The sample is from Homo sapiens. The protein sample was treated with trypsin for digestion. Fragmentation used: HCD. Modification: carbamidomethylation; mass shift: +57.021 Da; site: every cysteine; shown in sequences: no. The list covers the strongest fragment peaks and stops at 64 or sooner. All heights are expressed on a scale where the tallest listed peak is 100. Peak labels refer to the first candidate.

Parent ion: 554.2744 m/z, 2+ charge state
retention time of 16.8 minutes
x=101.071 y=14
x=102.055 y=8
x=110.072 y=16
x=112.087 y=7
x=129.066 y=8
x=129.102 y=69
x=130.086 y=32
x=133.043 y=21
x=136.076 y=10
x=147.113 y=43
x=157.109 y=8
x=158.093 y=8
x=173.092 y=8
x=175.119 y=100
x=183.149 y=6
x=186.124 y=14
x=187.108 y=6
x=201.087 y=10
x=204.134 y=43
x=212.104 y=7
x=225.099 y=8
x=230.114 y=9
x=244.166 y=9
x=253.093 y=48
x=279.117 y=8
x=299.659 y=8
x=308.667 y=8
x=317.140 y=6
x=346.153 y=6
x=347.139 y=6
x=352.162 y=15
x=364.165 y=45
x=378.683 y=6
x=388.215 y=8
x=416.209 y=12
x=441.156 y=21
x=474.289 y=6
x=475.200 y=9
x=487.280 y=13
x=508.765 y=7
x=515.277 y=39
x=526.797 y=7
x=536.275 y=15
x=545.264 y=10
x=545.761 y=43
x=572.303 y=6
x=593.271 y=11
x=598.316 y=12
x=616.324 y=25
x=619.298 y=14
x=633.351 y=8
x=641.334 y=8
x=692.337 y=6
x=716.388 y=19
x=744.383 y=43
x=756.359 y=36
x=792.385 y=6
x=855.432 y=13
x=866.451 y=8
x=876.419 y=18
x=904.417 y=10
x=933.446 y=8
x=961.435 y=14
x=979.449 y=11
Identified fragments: imm(Q) (101.071) | imm(R-NH3) (112.087) | y1-H2O (129.102) | y1-NH3 (130.086) | imm(C(cam)) (133.043) | y1 (147.113) | y2-H2O (186.124) | y2-NH3 (187.108) | y2 (204.134) | TQ-H2O internal (212.104) | TQ internal (230.114) | b5-H2O++ (299.659) | b5++ (308.667) | b2 (317.140) | y3-H2O (346.153) | y3-NH3 (347.139) | y3 (364.165) | a3 (388.215) | b3 (416.209) | y4-NH3 (475.200) | a4 (487.280) | b4 (515.277) | precursor-H2O++ (545.264) | precursor-NH3++ (545.761) | y5 (593.271) | b5-H2O (598.316) | b5 (616.324) | y6 (692.337) | a6 (716.388) | b6 (744.383) | a7 (876.419) | b7 (904.417) | a8 (933.446) | b8 (961.435)
Suggested sequence: RCVVTQCGK
Confidence: 99%
Mods: only the fixed ones | Molecular formula: C43H78N16O14S2 | Theoretical neutral mass: 1106.5325 Da | Error: +1.6 ppm | Protein match: Histone-lysine N-methyltransferase NSD2 (NSD2, O96028) | Residues: 729-737 | Taxon: Homo sapiens | Measured neutral mass: 1106.534 Da